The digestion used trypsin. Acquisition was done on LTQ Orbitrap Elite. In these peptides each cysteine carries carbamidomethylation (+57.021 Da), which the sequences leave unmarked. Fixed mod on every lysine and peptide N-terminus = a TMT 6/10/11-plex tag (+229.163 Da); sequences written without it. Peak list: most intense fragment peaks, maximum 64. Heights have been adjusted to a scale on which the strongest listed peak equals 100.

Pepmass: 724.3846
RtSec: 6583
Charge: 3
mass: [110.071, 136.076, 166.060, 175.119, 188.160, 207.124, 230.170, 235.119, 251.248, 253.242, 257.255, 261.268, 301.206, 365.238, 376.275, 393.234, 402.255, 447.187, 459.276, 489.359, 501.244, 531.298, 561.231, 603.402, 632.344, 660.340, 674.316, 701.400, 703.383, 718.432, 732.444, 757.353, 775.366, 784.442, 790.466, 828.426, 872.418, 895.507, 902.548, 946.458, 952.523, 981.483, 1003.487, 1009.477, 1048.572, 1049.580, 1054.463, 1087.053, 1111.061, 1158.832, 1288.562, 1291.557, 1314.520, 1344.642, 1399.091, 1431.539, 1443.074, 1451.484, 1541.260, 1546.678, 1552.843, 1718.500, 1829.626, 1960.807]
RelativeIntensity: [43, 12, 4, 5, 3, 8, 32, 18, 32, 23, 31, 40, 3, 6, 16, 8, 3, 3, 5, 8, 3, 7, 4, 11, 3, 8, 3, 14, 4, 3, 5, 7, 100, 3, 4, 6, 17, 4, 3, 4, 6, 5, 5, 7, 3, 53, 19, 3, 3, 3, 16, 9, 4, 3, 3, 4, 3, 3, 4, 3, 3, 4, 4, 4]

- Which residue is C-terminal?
  Lysine, K.

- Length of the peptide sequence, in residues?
  15 amino acid residues.

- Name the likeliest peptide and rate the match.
  ATEEDPHIPGYENIK
Probability: 0.99

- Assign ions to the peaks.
  y1 = 376.28; y2 = 489.36; y3 = 603.40; y4 = 732.44; y5 = 895.51; y6 = 952.52; y7 = 1049.58; b1 = 301.21; b2 = 402.26; b3 = 531.30; b4 = 660.34; b5 = 775.37; b6 = 872.42; b7 = 1009.48; b5-18 = 757.35; a4 = 632.34; a7 = 981.48; internal PH-28 = 207.12; internal PH = 235.12; internal PGYE = 447.19; internal PGYEN = 561.23; internal PGYENI = 674.32; immonium H = 110.07; immonium Y = 136.08; cleaved tag = 230.17

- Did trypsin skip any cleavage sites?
  No, none.

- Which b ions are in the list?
  b1, b2, b3, b4, b5, b6 and b7.

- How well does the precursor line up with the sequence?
  m/z (calc) = 724.3843; error = +0.4 ppm.

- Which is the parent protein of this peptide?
  Anoctamin (MGAL_10B083711, A0A8B6EG45), residues 116 to 130.